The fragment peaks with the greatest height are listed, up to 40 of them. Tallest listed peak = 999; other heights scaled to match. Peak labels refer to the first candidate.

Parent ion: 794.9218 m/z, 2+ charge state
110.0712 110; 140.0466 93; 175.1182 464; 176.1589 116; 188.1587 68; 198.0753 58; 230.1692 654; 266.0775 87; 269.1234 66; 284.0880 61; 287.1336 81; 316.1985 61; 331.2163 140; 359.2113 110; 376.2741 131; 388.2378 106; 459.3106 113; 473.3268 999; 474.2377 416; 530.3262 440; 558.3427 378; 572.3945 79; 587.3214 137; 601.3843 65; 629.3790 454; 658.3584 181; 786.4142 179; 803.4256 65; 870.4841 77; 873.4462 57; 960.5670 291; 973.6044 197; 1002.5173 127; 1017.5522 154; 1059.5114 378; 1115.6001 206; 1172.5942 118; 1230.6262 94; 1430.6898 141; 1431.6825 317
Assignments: y1 at 175.1182, whole tag at 230.1692, y2-NH3 at 287.1336, a1 at 331.2163, b1 at 359.2113, b2 at 474.2377, y4 at 530.3262, b3 at 587.3214, b4 at 658.3584, b5 at 786.4142, y7 at 803.4256, b6 at 873.4462, y9 at 1002.5173, b8 at 1059.5114, y10 at 1115.6001, b9 at 1172.5942, y11 at 1230.6262
Shortlist:
1. [TMT6plex]-EDLAQSADLIER (confidence 99%)
Formula: C64[13C]4H114N17[15N]O25 | Theoretical neutral mass: 1587.8307 Da | Backbone bonds with an ion: 9 of 11 | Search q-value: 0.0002 | Taxon: Nematostella vectensis

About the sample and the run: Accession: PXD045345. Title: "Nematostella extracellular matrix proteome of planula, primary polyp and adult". Material from Nematostella vectensis was analysed. Conditions of this sample: material: decellularized mesoglea (extracellular matrix). Digestion: trypsin. Acquired on Q Exactive.